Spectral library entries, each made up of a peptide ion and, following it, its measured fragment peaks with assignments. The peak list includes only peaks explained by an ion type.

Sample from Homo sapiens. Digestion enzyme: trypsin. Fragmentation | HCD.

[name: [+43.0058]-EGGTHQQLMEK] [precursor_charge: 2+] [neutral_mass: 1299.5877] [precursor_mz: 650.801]
m/z | Relative | assignment
--- | --- | ---
129.102 | 80.2 | y1-H2O
130.086 | 74.6 | y1-NH3
145.061 | 16.9 | a1
147.113 | 97.8 | y1
173.056 | 47.9 | b1
258.145 | 100.0 | y2-H2O
266.125 | 19.5 | int HQ
276.156 | 65.1 | y2
407.196 | 64.5 | y3
457.232 | 40.5 | y7++
520.280 | 26.7 | y4
525.205 | 18.3 | b5
564.777 | 35.5 | y10++
648.340 | 17.2 | y5
653.263 | 35.2 | b6
759.371 | 21.6 | y6-NH3
764.296 | 23.1 | b7-NH3
776.397 | 32.4 | y6
781.323 | 62.4 | b7
877.383 | 19.9 | b8-NH3
894.407 | 34.3 | b8
913.456 | 32.8 | y7
Confidence: very strong, 99%

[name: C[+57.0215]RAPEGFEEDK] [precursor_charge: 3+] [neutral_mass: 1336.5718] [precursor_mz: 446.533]
m/z | Relative | assignment
--- | --- | ---
102.056 | 14.2 | imm(E)
120.081 | 63.0 | imm(F)
129.103 | 21.1 | y1-H2O
130.087 | 12.6 | y1-NH3
133.044 | 6.5 | a1
147.113 | 23.8 | y1
177.103 | 20.1 | int GF-CO
194.593 | 8.5 | b3++
205.098 | 9.0 | int GF
243.117 | 6.5 | b4++
262.140 | 31.4 | y2
300.113 | 9.6 | b2-NH3
307.640 | 7.0 | b5++
317.140 | 21.7 | b2
360.182 | 19.6 | a3
373.173 | 19.8 | y3-H2O
388.177 | 100.0 | b3
391.182 | 9.2 | y3
502.215 | 26.9 | y4-H2O
520.227 | 34.7 | y4
586.276 | 8.5 | a5
614.273 | 16.4 | b5
653.282 | 7.9 | b6-H2O
667.293 | 13.0 | y5
671.295 | 31.5 | b6
724.316 | 37.5 | y6
835.345 | 12.0 | y7-H2O
Confidence: very strong, 99%

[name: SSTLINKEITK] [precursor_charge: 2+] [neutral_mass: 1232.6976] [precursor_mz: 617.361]
m/z | Relative | assignment
--- | --- | ---
129.103 | 51.7 | y1-H2O
130.087 | 25.4 | y1-NH3
147.078 | 21.2 | a2
147.114 | 47.1 | y1
187.146 | 27.3 | int TL-CO
215.141 | 21.5 | int TL
248.162 | 62.1 | y2
258.111 | 90.1 | b3-H2O
276.121 | 40.3 | b3
371.195 | 38.1 | b4-H2O
389.207 | 36.4 | b4
479.802 | 25.5 | y8++
490.291 | 16.4 | y4
521.324 | 20.4 | y9-H2O++
530.331 | 43.2 | y9++
573.844 | 20.5 | y10++
732.430 | 81.8 | y6
845.514 | 100.0 | y7
958.601 | 38.6 | y8
986.555 | 18.7 | b9
1059.648 | 19.3 | y9
Confidence: very strong, 99%

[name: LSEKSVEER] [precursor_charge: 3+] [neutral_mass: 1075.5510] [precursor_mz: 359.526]
m/z | Relative | assignment
--- | --- | ---
102.055 | 32.3 | imm(E)
173.128 | 14.1 | a2
175.119 | 44.7 | y1
304.163 | 31.3 | y2
374.203 | 32.1 | y6++
429.721 | 10.2 | y7-H2O++
433.203 | 23.3 | y3
482.245 | 63.4 | y8++
532.273 | 23.5 | y4
619.304 | 100.0 | y5
747.400 | 32.6 | y6
Confidence: very strong, 99%

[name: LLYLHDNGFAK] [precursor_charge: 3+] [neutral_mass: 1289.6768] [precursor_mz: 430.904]
m/z | Relative | assignment
--- | --- | ---
110.073 | 22.7 | imm(H)
120.083 | 13.7 | imm(F)
129.104 | 26.1 | y1-H2O
130.088 | 18.4 | y1-NH3
136.078 | 49.2 | imm(Y)
147.115 | 22.0 | y1
199.183 | 64.8 | a2
218.154 | 14.6 | y2
227.178 | 13.6 | b2
249.163 | 57.8 | int LY-CO
251.154 | 8.3 | int LH
253.096 | 9.9 | int HD
277.159 | 26.0 | int LY
394.694 | 100.0 | y7++
414.220 | 12.3 | int YLH
422.245 | 6.3 | y4
451.236 | 36.1 | y8++
532.771 | 36.9 | y9++
536.289 | 18.3 | y5
589.312 | 26.9 | y10++
651.319 | 35.9 | y6
770.373 | 6.3 | y7-H2O
788.379 | 68.0 | y7
901.468 | 22.5 | y8
Confidence: very strong, 99%